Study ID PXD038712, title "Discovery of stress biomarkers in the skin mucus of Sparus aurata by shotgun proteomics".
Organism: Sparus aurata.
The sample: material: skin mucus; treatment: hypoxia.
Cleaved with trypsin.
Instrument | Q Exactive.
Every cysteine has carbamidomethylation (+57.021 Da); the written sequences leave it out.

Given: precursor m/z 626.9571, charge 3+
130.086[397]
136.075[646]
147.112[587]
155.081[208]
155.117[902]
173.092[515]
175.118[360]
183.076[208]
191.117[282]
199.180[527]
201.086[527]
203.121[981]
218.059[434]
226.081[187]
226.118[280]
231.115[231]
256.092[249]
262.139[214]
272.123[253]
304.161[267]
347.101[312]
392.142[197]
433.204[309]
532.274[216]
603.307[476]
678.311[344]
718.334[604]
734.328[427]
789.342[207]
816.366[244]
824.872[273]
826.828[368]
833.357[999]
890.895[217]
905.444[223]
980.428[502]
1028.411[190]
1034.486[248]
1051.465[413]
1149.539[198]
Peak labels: y1+ +K 147.11, y9+ 1149.54, y13++ 824.87, b2+ +VM 231.12, y1-NH3+ 130.09, y13-NH3++ 816.37, a2+ 203.12
Match: VMENQQDEWKEDSLK (prob. 0.60) / anything else (prob. 0.40)